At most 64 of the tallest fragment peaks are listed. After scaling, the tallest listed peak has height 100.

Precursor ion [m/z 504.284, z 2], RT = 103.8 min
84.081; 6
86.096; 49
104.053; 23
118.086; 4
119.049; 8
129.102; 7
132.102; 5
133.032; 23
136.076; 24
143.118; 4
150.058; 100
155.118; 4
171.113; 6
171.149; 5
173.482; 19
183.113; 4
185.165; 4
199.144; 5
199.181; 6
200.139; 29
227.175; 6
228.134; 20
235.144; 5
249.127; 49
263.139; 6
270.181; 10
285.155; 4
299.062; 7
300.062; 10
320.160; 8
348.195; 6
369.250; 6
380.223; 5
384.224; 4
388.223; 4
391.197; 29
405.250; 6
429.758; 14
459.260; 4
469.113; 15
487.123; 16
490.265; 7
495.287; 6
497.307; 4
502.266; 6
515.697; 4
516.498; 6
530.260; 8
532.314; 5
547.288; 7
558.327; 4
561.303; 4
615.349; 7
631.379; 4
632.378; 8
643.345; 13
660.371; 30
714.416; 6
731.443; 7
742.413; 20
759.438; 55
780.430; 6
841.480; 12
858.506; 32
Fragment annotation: {"y1 +M": 150.06, "y2 +V": 249.13, "y3 +V": 348.20, "y7": 780.43, "b2 +NL": 228.13, "b3 +Y": 391.20, "b4 +V": 490.27, "b5 +G": 547.29, "b6 +L": 660.37, "b7 +V": 759.44, "b8 +V": 858.51, "b5-NH3": 530.26, "b6-NH3": 643.35, "b7-NH3": 742.41, "b8-NH3": 841.48, "a2": 200.14, "a6": 632.38, "a7": 731.44, "internal-GL-CO": 143.12, "internal-GL": 171.11, "internal-VV-CO": 171.15, "internal-VV": 199.14, "internal-YV-CO": 235.14, "internal-YV": 263.14, "internal-VGL": 270.18, "internal-YVG": 320.16, "internal-VGLV": 369.25, "immonium L/I": 86.10, "immonium M": 104.05, "immonium Y": 136.08}
Putative IDs: {"NLYVGLVVM": "99%"}
Mods: none | Chemical formula: C47H78N10O12S | Calculated mass: 1006.5521 Da | Intensity explained: 71% | Cleavages seen: 7 of 8 | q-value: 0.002 | From protein: Bax inhibitor 1 (TMBIM6, P55061) | Precursor neutral mass: 1006.553 Da

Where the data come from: The specimen is from Homo sapiens. Recorded for this sample: run type: fraction series; strain: SK-N-MC expressing HLA-A*02:01; material: cells; health: Ewing sarcoma; treatment: interferon gamma; dose: 100 IU/mL; time: 24 h; extract: HLA class I peptides (bb7.2 immunoprecipitation); fraction: 8. A protease was not used on the sample before the peptides were measured. Spectra were acquired by HCD fragmentation; the instrument was Orbitrap Fusion.